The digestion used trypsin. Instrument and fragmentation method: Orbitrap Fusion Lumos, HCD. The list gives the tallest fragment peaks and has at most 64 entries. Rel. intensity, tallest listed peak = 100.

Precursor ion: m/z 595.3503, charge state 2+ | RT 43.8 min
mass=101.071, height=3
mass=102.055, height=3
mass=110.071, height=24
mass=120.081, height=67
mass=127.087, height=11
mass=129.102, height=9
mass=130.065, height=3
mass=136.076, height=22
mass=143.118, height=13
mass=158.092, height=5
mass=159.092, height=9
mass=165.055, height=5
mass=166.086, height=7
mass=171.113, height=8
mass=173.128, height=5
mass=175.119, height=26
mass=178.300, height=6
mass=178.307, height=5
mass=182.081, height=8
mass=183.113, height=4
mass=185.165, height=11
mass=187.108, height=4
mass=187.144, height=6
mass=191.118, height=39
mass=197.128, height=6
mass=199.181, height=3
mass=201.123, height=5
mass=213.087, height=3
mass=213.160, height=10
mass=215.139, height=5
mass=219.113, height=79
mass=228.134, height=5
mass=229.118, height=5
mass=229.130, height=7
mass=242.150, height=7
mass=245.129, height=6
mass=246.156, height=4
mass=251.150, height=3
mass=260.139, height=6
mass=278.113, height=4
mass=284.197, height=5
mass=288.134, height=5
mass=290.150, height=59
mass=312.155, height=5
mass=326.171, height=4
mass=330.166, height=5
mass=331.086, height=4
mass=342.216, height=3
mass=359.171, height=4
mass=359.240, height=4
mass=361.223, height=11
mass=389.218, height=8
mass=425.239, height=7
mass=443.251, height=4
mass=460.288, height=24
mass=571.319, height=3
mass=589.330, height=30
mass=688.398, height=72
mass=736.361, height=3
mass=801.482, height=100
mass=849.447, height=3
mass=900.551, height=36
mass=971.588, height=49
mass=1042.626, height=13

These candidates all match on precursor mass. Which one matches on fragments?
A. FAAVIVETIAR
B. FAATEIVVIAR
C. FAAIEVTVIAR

A fits best.

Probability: 0.99
Ions assigned: 175.119 is y1; 246.156 is y2; 359.240 is y3; 460.288 is y4; 589.330 is y5; 688.398 is y6; 801.482 is y7; 900.551 is y8; 971.588 is y9; 1042.626 is y10; 219.113 is b2; 290.150 is b3; 389.218 is b4; 158.092 is y1-NH3; 229.130 is y2-NH3; 342.216 is y3-NH3; 571.319 is y5-H2O; 191.118 is a2; 361.223 is a4; 143.118 is int(AV-CO); 171.113 is int(AV); 185.165 is int(VI-CO); 187.144 is int(TI-CO); 197.128 is int(TI-H2O); 201.123 is int(VE-CO); 213.160 is int(VI); 215.139 is int(TI); 229.118 is int(VE); 242.150 is int(AAV); 284.197 is int(AVI); 312.155 is int(VET-H2O); 330.166 is int(VET); 443.251 is int(IVET); 102.055 is immonium E; 120.081 is immonium F